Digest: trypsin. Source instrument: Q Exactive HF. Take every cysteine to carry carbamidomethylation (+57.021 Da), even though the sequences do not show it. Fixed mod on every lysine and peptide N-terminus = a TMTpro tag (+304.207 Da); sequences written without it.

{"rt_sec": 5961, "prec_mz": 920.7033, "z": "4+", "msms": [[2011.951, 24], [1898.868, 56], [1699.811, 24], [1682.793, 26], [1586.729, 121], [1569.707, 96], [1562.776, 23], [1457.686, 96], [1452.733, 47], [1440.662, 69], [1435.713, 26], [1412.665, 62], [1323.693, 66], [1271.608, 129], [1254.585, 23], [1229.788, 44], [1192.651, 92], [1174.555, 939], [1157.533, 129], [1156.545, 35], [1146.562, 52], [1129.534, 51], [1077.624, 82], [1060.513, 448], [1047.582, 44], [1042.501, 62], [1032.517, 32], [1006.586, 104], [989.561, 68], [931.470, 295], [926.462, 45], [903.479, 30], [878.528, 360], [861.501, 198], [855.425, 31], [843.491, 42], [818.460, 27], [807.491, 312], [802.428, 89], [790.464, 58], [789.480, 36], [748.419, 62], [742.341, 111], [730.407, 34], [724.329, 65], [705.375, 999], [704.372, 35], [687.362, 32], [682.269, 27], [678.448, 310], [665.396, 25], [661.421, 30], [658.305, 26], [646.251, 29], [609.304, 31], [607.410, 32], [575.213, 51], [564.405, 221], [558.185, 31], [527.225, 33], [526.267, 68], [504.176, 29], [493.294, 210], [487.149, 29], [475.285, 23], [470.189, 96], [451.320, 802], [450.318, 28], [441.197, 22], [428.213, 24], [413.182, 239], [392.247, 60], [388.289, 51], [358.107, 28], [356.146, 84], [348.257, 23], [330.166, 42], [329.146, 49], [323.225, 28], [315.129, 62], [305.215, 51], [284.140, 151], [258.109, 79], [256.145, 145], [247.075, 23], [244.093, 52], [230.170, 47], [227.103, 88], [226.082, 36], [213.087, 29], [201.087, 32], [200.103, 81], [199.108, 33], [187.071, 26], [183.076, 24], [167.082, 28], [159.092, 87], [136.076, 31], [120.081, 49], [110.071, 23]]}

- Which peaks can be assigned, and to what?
  y(1) +K	451.320
y(2) +I	564.405
y(3) +N	678.448
y(4) +E	807.491
y(5) +A	878.528
y(6) +Q	1006.586
y(7) +A	1077.624
y(8) +D	1192.651
y(9) +M	1323.693
y(10) +E	1452.733
b(1) +S	392.247
b(2) +T	493.294
b(4) +PD	705.375
b(5) +P	802.428
b(6) +E	931.470
b(7) +E	1060.513
b(8) +N	1174.555
b(9) +P	1271.608
b(10) +W	1457.686
b(11) +E	1586.729
b(12) +L	1699.811
y(3)-NH3	661.421
y(4)-H2O	789.480
y(4)-NH3	790.464
y(5)-NH3	861.501
y(6)-NH3	989.561
y(10)-NH3	1435.713
y(11)-H2O	1562.776
b(2)-H2O	475.285
b(4)-H2O	687.362
b(7)-H2O	1042.501
b(8)-H2O	1156.545
b(8)-NH3	1157.533
b(9)-NH3	1254.585
b(10)-NH3	1440.662
b(11)-NH3	1569.707
b(12)-NH3	1682.793
b(14)-NH3	1898.868
b(15)-NH3	2011.951
a(6)	903.479
a(7)	1032.517
a(8)	1146.562
internal AE-H2O	183.076
internal DA	187.071
internal TP	199.108
internal AQ	200.103
internal AE	201.087
internal PD	213.087
internal EN-H2O	226.082
internal PE	227.103
internal EN	244.093
internal MD	247.075
internal PW-CO	256.145
internal QE	258.109
internal PW	284.140
internal DAQ	315.129
internal AQE	329.146
internal LTD	330.166
internal PEE	356.146
internal PWE	413.182
internal DLAQ	428.213
internal PEEN	470.189
internal QEMD	504.176
internal PWEL	526.267
internal ENPW	527.225
internal PDPEEN	682.269
internal PWELTD	742.341
immonium W	159.092
whole tag	305.215

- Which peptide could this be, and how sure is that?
  STPDPEENPWELTDLAQEMDAQAENIK
Confidence: 99%

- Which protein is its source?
  Utrophin (Utrn, G3V7L1), residues 2101 to 2127.

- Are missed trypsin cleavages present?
  No.

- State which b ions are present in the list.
  b1, b2, b4, b5, b6, b7, b8, b9, b10, b11 and b12.